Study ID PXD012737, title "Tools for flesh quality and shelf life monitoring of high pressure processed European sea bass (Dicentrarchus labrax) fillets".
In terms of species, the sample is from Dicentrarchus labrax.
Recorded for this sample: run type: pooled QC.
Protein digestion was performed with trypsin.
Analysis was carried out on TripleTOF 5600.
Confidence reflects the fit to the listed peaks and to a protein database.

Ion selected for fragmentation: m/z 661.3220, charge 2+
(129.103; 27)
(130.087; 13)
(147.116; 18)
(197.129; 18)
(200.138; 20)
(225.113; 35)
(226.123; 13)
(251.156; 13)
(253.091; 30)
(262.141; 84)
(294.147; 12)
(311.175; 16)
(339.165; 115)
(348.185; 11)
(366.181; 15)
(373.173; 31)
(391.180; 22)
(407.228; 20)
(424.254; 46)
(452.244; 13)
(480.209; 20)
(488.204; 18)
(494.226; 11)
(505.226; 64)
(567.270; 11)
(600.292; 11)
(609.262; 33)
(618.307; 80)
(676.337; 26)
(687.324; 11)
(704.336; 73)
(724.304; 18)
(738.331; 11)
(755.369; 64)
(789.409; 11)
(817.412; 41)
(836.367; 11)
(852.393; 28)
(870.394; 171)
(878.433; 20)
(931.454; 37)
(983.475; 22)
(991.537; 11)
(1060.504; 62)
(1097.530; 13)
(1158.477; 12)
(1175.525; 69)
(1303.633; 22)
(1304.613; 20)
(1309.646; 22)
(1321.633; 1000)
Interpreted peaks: 262.14 is y_2, 391.18 is y_3, 505.23 is y_4, 618.31 is y_5, 755.37 is y_6, 870.39 is y_7, 983.48 is y_8, 1097.53 is y_9, 339.17 is b_3, 452.24 is b_4, 567.27 is b_5, 704.34 is b_6, 817.41 is b_7, 931.45 is b_8, 1060.50 is b_9, 1175.53 is b_10, 129.10 is y_1-H2O, 130.09 is y_1-NH3, 373.17 is y_3-H2O, 488.20 is y_4-NH3, 600.29 is y_5-H2O, 738.33 is y_6-NH3, 852.39 is y_7-H2O, 197.13 is a_2, 311.18 is a_3, 424.25 is a_4, 676.34 is a_6, 1321.63 is parent, 253.09 is int(DH)
Rank 1: [Gln->pyro-Glu]-QLNIDHLNEDK
Probability correct: 99%
Other candidates: none found
Elemental formula: C56H88N16O21
Monoisotopic mass: 1320.6310 Da
Precursor mass error: -1.2 ppm
Backbone bonds with an ion: 9 of 10
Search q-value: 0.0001
Taxon: Dicentrarchus labrax
Stretches of unproven order: Q1-L2